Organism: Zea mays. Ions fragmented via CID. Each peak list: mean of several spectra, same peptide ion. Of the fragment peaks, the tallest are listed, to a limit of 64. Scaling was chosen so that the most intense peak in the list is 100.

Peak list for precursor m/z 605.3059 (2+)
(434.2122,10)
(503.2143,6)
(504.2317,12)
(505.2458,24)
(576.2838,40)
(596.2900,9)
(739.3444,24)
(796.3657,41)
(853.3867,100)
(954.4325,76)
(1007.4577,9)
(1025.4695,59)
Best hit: ALATGGYAAMQR (high, 99%)
Modifications: none; Elemental formula: C51H84N16O16S; Calculated monoisotopic mass: 1208.5972 Da; Share of listed intensity explained: 99%; Backbone bonds with an ion: 8 of 11; Residues the ladder does not order: A1-L2, M10-R12
Ion assignments:
434.2122: y3+
504.2317: y10-H2O++
505.2458: y4+
576.2838: y5+
596.2900: precursor-H2O++
739.3444: y6+
796.3657: y7+
853.3867: y8+
954.4325: y9+
1007.4577: y10-H2O+
1025.4695: y10+